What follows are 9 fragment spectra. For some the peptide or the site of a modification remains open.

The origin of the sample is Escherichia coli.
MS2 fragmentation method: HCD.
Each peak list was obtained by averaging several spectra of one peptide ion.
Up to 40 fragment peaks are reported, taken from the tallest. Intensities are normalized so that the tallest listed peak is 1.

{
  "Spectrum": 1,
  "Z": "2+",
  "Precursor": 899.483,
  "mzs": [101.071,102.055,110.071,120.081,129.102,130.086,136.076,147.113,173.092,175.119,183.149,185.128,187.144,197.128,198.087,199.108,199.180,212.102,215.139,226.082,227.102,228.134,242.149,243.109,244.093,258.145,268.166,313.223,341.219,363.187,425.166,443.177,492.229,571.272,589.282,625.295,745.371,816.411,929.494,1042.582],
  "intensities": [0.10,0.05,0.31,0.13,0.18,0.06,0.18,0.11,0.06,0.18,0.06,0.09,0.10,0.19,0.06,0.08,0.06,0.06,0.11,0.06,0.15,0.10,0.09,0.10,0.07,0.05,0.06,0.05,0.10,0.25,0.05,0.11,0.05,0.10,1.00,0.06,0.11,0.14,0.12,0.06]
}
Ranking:
- ITANQN[Deamidated]LIIAGVPESEK	60%
- ITAN[Deamidated]QNLIIAGVPESEK	40%
Fragment ions under the best match:
mz,ion
589.282,y5
363.187,y3
197.128,b2-H2O
129.102,y1-H2O
227.102,PE internal
816.411,y8
929.494,y9
443.177,PESE internal
147.113,y1
745.371,y7
215.139,b2
187.144,a2
571.272,y5-H2O
101.071,immonium Q
341.219,IAGV internal
243.109,NQ internal
228.134,AGV internal
242.149,IAG internal
185.128,IA internal
199.108,PE-CO internal
244.093,QN[Deamidated] internal
130.086,y1-NH3
268.166,b3-H2O
1042.582,y10
173.092,TA internal
625.295,b6-H2O
102.055,immonium E
492.229,y4
258.145,y2-H2O

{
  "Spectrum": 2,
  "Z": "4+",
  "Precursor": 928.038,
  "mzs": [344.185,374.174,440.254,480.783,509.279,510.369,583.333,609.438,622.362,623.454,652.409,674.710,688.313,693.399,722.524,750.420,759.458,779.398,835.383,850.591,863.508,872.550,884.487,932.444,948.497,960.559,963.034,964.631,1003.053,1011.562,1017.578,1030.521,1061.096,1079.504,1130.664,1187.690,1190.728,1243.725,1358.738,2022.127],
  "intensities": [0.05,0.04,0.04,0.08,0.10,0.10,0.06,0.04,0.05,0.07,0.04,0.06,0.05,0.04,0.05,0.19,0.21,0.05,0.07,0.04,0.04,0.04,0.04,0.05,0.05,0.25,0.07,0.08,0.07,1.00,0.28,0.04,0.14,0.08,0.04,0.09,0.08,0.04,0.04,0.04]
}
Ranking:
- ILIGLLVQNPELATLVPPLENLDENKLPGLGLFR	90%
Fragment ions:
mz,ion
1011.562,y18 2+
759.458,y7
1061.096,y19 2+
510.369,b5
1190.728,b11
964.631,b9
623.454,b6
1003.053,y18-NH3 2+
963.034,y17 2+
674.710,y18 3+
722.524,b7
622.362,y11 2+
2022.127,y18
872.550,y8
1243.725,y11
850.591,b8

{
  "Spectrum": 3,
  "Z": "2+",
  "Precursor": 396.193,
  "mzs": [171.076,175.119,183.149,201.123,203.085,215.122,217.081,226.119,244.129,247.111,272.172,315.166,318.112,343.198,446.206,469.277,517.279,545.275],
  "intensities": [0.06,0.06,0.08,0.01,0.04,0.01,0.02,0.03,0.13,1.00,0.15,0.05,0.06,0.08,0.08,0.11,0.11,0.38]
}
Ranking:
- KDAMVPM	98%
Fragment ions:
mz,ion
247.111,y2
545.275,b5
244.129,b2
517.279,a5
446.206,b4
318.112,DAM internal
315.166,b3
203.085,AM internal
226.119,b2-H2O

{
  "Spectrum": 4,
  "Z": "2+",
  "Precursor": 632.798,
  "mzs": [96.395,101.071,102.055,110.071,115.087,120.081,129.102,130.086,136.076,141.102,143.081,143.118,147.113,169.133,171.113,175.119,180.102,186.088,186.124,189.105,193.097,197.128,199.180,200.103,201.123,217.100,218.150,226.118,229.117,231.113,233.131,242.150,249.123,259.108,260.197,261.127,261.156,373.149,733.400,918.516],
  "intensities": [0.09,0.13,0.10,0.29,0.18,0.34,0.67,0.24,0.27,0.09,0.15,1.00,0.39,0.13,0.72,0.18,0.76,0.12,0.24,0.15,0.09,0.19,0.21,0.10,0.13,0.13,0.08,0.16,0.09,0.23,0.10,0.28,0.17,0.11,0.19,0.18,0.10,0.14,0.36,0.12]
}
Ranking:
- IGAN[Deamidated]M[Oxidation]IWDAEK	90%
Fragment ions:
mz,ion
143.118,a2
171.113,b2
129.102,y1-H2O
147.113,y1
242.150,b3
130.086,y1-NH3
373.149,WDA internal
102.055,immonium E

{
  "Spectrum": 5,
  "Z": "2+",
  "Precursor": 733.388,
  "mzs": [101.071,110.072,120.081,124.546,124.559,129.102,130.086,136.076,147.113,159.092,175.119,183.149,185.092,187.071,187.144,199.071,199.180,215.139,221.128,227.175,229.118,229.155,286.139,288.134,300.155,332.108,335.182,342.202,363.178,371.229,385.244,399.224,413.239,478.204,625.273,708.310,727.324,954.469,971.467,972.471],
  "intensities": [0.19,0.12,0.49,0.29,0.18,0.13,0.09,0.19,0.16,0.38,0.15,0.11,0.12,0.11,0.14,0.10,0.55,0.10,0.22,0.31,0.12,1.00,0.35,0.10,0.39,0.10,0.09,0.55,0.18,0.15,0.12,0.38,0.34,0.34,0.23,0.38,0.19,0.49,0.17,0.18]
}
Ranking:
- ILDAVPAGHDFTPL	90%
Fragment ions:
mz,ion
229.155,y2
199.180,a2
342.202,b3
120.081,immonium F
954.469,y9
300.155,LDA internal
399.224,LDAV internal
286.139,DAV internal
478.204,PAGHD internal
413.239,b4
227.175,b2
625.273,PAGHDF internal
363.178,PAGH internal
385.244,a4
229.118,LD internal
110.072,immonium H
187.071,DA internal

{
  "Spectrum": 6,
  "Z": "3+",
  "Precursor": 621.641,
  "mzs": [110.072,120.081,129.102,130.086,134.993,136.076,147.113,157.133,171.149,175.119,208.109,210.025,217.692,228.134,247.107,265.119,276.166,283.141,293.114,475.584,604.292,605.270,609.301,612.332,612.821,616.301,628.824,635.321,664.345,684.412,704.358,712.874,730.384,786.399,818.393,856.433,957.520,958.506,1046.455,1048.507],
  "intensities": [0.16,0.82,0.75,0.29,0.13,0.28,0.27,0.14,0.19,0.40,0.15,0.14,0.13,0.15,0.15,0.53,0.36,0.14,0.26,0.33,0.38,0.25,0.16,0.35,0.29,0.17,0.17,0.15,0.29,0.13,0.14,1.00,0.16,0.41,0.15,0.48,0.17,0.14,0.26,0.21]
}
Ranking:
- INSLAM[Oxidation]PVKNEVC[Carbamidomethyl]DTR	90%
Fragment ions:
mz,ion
786.399,y14-CH4SO 2+
175.119,y1
276.166,y2
609.301,y10 2+
228.134,b2
818.393,y14 2+

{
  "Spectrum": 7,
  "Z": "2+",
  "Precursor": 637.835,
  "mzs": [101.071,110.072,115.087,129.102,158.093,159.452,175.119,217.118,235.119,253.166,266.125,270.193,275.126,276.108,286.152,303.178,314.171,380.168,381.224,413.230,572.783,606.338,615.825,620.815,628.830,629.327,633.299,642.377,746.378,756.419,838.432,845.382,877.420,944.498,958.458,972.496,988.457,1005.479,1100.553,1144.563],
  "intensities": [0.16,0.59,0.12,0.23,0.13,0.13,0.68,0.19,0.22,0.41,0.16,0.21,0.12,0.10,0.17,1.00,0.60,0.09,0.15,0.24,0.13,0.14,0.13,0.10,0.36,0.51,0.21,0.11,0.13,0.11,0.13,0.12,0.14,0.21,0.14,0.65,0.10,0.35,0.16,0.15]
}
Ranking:
- IRQMINSEQR	99%
Fragment ions:
mz,ion
303.178,y2
175.119,y1
972.496,b8
629.327,parent-NH3 2+
253.166,b2-NH3
628.830,parent-H2O 2+
1005.479,y8
944.498,a8
270.193,b2
633.299,y5
286.152,y2-NH3
101.071,immonium Q
1100.553,b9
1144.563,y9-NH3
381.224,b3-NH3
877.420,y7
158.093,y1-NH3
746.378,y6
572.783,y9-NH3 2+
756.419,b6
642.377,b5
988.457,y8-NH3

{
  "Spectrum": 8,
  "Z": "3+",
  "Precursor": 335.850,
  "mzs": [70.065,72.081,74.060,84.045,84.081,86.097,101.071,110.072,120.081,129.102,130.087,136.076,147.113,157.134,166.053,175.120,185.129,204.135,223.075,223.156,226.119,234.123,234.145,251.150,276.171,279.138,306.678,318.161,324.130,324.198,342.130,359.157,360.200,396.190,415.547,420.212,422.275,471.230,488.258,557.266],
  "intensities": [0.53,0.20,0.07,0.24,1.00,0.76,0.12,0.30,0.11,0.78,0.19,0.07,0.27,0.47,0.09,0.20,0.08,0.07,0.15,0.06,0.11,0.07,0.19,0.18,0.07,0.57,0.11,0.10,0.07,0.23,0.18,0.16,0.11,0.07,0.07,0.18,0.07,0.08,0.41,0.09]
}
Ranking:
- KDDPQFKK	90%
Fragment ions:
mz,ion
84.081,immonium K-NH3
129.102,y1-H2O
70.065,immonium P
147.113,y1
84.045,immonium Q-NH3
324.198,y5 2+
130.087,y1-NH3
342.130,b3-NH3
359.157,b3
101.071,immonium Q
120.081,immonium F
226.119,b2-H2O
422.275,y3
74.060,y1 2+

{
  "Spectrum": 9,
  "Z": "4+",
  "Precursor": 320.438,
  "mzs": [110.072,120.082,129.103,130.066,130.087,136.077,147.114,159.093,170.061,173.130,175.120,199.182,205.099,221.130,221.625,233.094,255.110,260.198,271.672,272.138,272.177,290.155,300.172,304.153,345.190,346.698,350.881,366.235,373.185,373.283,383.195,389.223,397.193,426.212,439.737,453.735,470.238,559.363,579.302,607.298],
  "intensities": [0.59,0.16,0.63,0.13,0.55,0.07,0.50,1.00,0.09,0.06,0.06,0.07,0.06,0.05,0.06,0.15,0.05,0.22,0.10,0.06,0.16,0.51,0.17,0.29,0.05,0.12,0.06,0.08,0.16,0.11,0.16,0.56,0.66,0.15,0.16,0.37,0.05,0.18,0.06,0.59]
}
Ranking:
- IDRTPHWLIK	99%
Fragment ions:
mz,ion
159.093,immonium W
129.103,y1-H2O
110.072,immonium H
389.223,y9 3+
130.087,y1-NH3
147.114,y1
453.735,b7 2+
260.198,y2
559.363,y4
300.172,WL internal
373.185,DRT internal
272.177,WL-CO internal
373.283,y3
271.672,y4-NH3 2+
272.138,DR internal
350.881,y8 3+
470.238,DRTP internal